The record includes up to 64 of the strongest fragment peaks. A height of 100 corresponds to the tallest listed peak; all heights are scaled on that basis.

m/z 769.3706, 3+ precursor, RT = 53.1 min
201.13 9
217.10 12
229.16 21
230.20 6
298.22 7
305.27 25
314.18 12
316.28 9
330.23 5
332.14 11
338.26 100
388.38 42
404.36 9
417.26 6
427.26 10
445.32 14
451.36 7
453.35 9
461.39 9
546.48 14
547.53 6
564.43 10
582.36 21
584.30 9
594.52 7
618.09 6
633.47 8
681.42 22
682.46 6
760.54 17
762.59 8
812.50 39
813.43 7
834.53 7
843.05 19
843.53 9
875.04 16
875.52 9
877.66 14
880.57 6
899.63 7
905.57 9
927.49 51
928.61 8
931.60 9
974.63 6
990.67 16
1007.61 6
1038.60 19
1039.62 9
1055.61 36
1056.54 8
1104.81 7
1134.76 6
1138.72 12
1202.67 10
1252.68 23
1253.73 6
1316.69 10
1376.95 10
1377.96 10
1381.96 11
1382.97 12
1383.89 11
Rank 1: LDSELK(+304.21)NM(+15.99)QDMVEDYR - 99%
Molecular formula: C90[13C]7H157N23[15N]2O35S2
Bonds covered: 13 of 15
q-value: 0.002
Species: Homo sapiens
Residues whose order the peaks leave open: L1-D2, Y15-R16
Ions assigned:
338.26  y2 +YR
453.35  y3 +D
582.36  y4 +E
681.42  y5 +V
812.50  y6 +M
927.49  y7 +D
1055.61  y8 +Q
1202.67  y9 +M(+15.99)
1316.69  y10 +N
875.04  y11^2+ +K(+304.21)
931.60  y12^2+ +L
229.16  b2 +LD
316.28  b3 +S
445.32  b4 +E
990.67  b6 +LK(+304.21)
1104.81  b7 +N
564.43  y4-18
298.22  b3-18
427.26  b4-18
201.13  a2
417.26  a4
682.46  y5 13C
928.61  y7 13C
1056.54  y8 13C

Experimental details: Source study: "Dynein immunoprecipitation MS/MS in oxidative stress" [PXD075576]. The sample was obtained from Homo sapiens. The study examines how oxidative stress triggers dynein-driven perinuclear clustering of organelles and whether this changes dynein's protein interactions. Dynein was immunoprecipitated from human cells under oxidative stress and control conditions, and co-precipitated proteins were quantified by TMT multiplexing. Cleaved with trypsin. The instrument in this experiment was Orbitrap Eclipse; ions were fragmented by HCD. The fragment scans are low resolution (about ±0.5 m/z).